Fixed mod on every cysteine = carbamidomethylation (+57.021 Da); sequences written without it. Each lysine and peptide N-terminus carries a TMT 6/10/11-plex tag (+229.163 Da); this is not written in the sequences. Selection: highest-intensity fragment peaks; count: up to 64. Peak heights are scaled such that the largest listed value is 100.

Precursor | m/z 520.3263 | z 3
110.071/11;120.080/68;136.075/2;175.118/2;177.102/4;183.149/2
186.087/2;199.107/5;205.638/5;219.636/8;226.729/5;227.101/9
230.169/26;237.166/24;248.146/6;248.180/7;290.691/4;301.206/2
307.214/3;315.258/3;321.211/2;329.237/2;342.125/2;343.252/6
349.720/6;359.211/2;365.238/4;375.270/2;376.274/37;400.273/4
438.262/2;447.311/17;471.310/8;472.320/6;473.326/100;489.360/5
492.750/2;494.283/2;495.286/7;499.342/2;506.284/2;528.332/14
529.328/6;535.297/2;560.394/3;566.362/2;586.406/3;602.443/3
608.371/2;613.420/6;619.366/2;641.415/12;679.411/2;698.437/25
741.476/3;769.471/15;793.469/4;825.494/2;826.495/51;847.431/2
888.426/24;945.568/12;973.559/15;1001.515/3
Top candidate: IQGIGAGFIPK
Chance of being right: 99%
Elemental formula: C68[13C]8H125N15[15N]2O17
Monoisotopic mass: 1557.9648 Da
Precursor error: -5.0 ppm
Explained intensity: 69%
Backbone bonds with an ion: 10 of 10
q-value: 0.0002
Precursor neutral mass: 1557.957 Da
Stretches of unproven order: none
Fragment assignments:
| m/z | ion |
|---|---|
| 473.326 | y2 |
| 120.080 | immonium F |
| 826.495 | b7 |
| 376.274 | y1 |
| 230.169 | whole tag |
| 698.437 | b5 |
| 237.166 | y2++ |
| 973.559 | b8 |
| 769.471 | b6 |
| 528.332 | b3 |
| 945.568 | a8 |
| 641.415 | b4 |
| 471.310 | b2 |
| 343.252 | b1 |
| 613.420 | a4 |
| 529.328 | b3 13C |
| 586.406 | y3 |
| 741.476 | a6 |
| 315.258 | a1 |
| 186.087 | int. QG |

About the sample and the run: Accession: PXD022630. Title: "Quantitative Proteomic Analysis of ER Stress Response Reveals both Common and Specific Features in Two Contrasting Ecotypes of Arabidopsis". This sample is of Arabidopsis thaliana origin. Experimental condition: material: whole seedlings. Proteins were subjected to digestion with trypsin. Fragmentation: HCD; instrument: Q Exactive.